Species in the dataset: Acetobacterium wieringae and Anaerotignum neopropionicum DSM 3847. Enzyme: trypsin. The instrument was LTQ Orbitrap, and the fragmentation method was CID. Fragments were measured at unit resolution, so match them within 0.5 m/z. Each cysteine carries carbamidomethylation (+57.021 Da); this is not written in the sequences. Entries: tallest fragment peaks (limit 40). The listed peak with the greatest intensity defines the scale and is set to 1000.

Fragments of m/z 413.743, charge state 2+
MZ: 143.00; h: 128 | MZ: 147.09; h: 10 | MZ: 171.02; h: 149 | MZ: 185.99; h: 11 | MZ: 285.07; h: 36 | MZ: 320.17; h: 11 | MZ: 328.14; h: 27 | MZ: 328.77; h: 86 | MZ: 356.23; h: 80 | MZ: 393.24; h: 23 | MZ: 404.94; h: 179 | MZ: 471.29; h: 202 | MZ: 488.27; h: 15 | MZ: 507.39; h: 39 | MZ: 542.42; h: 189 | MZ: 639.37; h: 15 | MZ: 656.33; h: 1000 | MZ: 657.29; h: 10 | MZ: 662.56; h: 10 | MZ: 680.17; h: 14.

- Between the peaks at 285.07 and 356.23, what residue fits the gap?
  Difference 71.16, in line with alanine (A) (residue mass 71.04).

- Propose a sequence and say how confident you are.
  GINAPGGIK, 99%

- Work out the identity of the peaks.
  656.33 is y7+ | 471.29 is y5+ | 542.42 is y6+ | 404.94 is p-H2O++ | 171.02 is b2+ | 143.00 is a2+ | 328.77 is y7++ | 356.23 is b4+ | 285.07 is b3+ | 328.14 is a4+ | 147.09 is y1+ | 657.29 is y7+ iso1

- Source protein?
  GBS Bsp-like repeat-containing protein (LNN31_01225, A0ABY6HHU3, Acetobacterium wieringae), residues 589 to 597 (shared; other genes: 2).

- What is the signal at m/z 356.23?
  You are looking at b4+ at m/z 356.23, which corresponds to the first 4 residues (GINA), charge 1+.